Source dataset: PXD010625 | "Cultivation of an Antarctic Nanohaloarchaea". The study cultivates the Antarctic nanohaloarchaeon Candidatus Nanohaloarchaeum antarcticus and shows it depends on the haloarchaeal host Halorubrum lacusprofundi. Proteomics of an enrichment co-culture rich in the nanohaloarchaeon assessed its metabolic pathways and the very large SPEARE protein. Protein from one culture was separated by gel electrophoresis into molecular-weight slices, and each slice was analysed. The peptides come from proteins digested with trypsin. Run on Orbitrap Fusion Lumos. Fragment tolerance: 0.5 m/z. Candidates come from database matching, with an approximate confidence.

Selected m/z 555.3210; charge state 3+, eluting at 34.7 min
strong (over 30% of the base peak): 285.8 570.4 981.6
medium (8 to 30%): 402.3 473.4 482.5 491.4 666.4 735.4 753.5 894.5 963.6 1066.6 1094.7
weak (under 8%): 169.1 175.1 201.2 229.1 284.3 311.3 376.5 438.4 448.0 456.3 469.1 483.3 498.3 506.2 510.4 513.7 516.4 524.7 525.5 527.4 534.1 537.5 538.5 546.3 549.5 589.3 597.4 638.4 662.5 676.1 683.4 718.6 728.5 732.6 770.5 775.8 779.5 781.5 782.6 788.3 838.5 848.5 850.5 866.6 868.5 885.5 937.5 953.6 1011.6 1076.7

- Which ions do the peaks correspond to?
  402.3 y4+, 473.4 y5+ +A, 570.4 y6+ +P, 285.8 y6++, 683.4 y7+ +L, 770.5 y8+ +S, 885.5 y9+ +D, 718.6 y14++, 229.1 b2+ +ID, 498.3 b4+ +IR, 666.4 b6+ +PA, 779.5 b7+ +I, 894.5 b8+ +D, 448.0 b8++, 981.6 b9+ +S, 491.4 b9++, 1094.7 b10+ +L, 753.5 y8-NH3+, 868.5 y9-NH3+, 963.6 b9-H2O+, 482.5 b9-H2O++, 1066.6 a10+

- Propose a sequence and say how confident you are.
  IDIRPAIDSLPAGIGR (almost certain)

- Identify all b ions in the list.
  b2, b4, b6, b7, b8, b9 and b10.

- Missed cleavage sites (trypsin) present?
  No missed sites.

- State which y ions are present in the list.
  y4, y5, y6, y7, y8, y9 and y14.

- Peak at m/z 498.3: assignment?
  mz=498.3; ion=b4+; description=the first 4 residues (IDIR), charge 1+